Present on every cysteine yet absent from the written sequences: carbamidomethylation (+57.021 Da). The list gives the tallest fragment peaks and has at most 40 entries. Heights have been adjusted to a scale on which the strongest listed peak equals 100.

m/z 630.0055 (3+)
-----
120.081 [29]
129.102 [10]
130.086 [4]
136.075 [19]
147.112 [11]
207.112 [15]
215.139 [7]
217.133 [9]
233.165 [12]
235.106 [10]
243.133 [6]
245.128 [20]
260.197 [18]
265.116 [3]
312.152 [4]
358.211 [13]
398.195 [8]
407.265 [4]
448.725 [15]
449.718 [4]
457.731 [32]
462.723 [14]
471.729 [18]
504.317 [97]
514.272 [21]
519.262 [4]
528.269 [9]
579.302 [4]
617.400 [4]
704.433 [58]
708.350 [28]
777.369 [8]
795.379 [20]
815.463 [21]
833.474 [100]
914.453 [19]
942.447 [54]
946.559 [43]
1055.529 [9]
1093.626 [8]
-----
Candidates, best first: {"RKMYESFIESLPFLK": "99%"}
Molecular formula: C89H138N20O23S
Calculated mass: 1886.9964 Da
Error: -0.9 ppm
Bond coverage: 11 of 14
Protein: cAMP-dependent protein kinase type II-beta regulatory subunit (PRKAR2B, P31323)
Order not fixed by the main ion series: R1-Y4
Identified fragments: y1 147.11, y2 260.20, y3 407.27, y4 504.32, y5 617.40, y6 704.43, y7 833.47, y8 946.56, y9 1093.63, b4 579.30, b5 708.35, b6 795.38, b6++ 398.20, b7 942.45, b7++ 471.73, b8 1055.53, b8++ 528.27, y1-H2O 129.10, y1-NH3 130.09, y7-H2O 815.46, b6-H2O 777.37, b7-H2O++ 462.72, b8-H2O++ 519.26, a7 914.45, int SF-CO 207.11, int IE-CO 215.14, int PF-CO 217.13, int SF 235.11, int IE 243.13, int PF 245.13, int LPF 358.21, imm F 120.08, imm Y 136.08

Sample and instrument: Species sampled: Homo sapiens. The protease used was trypsin. Ions fragmented via HCD.